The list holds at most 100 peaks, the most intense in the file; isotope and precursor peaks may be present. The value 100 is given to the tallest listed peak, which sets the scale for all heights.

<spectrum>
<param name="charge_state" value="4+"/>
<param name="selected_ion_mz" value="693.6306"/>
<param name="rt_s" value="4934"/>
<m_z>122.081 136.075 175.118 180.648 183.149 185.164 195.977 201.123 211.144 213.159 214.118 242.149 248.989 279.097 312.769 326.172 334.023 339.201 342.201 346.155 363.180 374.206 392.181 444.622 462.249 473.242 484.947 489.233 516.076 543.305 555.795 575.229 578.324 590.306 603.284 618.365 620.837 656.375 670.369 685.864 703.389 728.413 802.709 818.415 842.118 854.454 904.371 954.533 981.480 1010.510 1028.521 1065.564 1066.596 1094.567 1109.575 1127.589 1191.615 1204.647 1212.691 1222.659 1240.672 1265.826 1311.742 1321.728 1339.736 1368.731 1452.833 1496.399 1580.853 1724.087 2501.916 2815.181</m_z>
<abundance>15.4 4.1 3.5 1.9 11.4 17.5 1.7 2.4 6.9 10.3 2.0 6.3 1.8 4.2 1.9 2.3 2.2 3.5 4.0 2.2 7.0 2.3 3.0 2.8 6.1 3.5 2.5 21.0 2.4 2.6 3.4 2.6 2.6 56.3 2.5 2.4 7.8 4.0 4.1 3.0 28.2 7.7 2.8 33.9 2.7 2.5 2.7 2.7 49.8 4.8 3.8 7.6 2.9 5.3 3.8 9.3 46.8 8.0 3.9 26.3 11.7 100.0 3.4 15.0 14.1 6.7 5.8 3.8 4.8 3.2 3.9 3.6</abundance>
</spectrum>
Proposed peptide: LVEMVRPQLSSVIQPLYDIGAVGMR (0.99)
Modifications: none | Molecular formula: C123H207N33O35S2 | Calculated monoisotopic mass: 2770.4874 Da | Mass error: +2.1 ppm | Cleavages seen: 17 of 24 | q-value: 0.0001 | Taxon: Staphylococcus aureus
Fragment matches:
* 590.306 = y6+
* 981.480 = y9+
* 1191.615 = y11+
* 818.415 = y8+
* 703.389 = y7+
* 1222.659 = b11-H2O+
* 489.233 = int(PLYD)
* 185.164 = a2+
* 1321.728 = b12-H2O+
* 1339.736 = b12+
* 1240.672 = b11+
* 183.149 = int(PL-CO)
* 213.159 = b2+
* 620.837 = b11++
* 728.413 = b6+
* 363.180 = y3+
* 211.144 = int(PL)
* 242.149 = int(QL)
* 462.249 = y4+
* 1452.833 = b13+
* 1094.567 = y10+
* 279.097 = int(YD)
* 136.075 = imm(Y)
* 670.369 = b12++
* 342.201 = b3+
* 473.242 = b4+
* 339.201 = int(PQL)
* 175.118 = y1+
* 1311.742 = a12+
* 392.181 = int(LYD)
* 1066.596 = b9+
* 201.123 = int(LS)
* 374.206 = int(PLY)
* 346.155 = y3-NH3+

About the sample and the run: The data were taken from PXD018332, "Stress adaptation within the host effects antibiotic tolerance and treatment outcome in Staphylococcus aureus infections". The sample comes from Staphylococcus aureus. The digest was prepared with trypsin. The mass spectrometer used for acquisition was Q Exactive.